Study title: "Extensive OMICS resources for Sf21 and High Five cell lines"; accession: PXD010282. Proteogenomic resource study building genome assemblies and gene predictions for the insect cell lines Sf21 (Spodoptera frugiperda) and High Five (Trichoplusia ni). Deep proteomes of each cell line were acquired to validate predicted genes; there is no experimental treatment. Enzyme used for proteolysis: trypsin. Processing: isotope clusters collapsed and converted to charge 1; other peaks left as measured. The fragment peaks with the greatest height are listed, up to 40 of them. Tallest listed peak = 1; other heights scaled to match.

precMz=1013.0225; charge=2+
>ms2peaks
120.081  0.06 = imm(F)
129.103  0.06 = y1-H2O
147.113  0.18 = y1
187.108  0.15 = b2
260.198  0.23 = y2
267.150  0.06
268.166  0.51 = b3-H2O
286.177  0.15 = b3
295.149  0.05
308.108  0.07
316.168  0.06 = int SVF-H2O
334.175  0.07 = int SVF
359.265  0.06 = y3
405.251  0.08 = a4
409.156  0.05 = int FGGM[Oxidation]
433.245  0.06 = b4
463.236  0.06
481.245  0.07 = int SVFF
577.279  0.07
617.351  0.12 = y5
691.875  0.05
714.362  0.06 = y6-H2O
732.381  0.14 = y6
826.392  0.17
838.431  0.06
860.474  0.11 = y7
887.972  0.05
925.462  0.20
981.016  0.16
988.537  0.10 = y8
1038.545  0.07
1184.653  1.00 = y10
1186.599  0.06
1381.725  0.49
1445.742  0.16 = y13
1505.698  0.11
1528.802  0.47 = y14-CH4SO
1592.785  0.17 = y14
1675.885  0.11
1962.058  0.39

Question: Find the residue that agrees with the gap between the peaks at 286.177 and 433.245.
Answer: A gap of 147.068 fits phenylalanine (F), residue mass 147.068.

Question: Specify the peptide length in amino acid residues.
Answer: Length: 18 residues.

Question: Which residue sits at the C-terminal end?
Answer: Lysine [K].

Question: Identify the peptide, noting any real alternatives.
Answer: VSVFFGGM[Oxidation]PVQKDEEVLK
Estimated confidence: 0.99
Other possibilities: none in contention